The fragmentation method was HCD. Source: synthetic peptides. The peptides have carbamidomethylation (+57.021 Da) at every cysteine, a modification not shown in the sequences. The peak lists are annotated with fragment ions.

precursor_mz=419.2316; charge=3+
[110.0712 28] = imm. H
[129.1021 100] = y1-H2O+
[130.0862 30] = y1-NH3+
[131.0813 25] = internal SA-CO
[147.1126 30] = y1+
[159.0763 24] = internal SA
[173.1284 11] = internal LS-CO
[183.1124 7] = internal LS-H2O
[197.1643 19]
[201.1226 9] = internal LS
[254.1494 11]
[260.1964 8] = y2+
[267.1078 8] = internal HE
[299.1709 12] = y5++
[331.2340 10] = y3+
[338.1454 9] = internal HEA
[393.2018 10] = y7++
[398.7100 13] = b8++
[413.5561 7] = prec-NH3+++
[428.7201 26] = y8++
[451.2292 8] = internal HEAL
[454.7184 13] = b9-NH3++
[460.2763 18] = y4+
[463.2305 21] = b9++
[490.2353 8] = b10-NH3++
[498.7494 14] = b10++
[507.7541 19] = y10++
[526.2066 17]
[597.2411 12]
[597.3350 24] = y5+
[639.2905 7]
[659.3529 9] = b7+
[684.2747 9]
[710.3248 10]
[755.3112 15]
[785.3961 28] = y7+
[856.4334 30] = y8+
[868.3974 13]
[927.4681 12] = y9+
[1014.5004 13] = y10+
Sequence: KLSAAGMHEALK (confident)
Modified residues: none
Explained intensity: 84%
Cleavages seen: 9 of 11